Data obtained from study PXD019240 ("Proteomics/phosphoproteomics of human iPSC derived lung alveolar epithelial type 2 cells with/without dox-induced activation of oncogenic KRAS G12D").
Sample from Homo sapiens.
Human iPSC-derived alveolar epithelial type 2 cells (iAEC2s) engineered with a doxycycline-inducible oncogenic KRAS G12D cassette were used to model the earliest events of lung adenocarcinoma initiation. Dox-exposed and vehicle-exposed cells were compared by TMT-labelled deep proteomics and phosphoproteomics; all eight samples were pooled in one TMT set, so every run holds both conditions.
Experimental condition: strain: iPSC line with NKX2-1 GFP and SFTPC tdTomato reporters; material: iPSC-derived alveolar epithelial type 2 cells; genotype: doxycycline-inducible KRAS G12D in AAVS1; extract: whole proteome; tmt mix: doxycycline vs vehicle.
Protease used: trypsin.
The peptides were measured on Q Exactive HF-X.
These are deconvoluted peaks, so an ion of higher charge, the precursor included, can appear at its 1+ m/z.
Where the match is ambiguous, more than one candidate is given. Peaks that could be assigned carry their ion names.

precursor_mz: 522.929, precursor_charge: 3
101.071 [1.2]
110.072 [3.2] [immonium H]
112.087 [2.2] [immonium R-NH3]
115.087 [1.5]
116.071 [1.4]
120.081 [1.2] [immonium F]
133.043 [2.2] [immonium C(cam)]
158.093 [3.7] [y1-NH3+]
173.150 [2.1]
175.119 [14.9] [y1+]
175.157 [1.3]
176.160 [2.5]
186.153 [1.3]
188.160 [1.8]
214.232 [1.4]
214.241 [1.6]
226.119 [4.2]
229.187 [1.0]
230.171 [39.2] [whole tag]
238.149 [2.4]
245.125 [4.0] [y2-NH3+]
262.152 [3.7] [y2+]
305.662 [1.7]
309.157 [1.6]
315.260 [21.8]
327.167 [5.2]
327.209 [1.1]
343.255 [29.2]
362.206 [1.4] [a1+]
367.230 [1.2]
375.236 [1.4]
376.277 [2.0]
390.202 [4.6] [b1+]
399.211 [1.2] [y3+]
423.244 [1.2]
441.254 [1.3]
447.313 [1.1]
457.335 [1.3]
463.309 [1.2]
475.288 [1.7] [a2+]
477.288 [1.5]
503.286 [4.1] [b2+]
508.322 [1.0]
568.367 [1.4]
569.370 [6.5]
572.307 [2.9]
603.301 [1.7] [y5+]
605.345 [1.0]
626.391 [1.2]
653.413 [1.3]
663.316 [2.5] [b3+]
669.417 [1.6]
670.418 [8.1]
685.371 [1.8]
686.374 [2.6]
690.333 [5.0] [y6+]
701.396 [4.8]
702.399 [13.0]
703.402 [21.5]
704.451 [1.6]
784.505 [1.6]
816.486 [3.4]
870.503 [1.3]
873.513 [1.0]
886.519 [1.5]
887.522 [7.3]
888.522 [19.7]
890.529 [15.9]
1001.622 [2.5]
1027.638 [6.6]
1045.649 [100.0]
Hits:
1. [+229.1629]-C[+57.0215]IC[+57.0215]TLSGFHSR 0.90
Modified residues: a TMT 6/10/11-plex tag on the N-terminus, carbamidomethylation on C1 and carbamidomethylation on C3
Molecular formula: C63[13C]4H108N19[15N]O19S2
Share of listed intensity explained: 23%
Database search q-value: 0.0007
Stretches of unproven order: T4-L5, G7-F8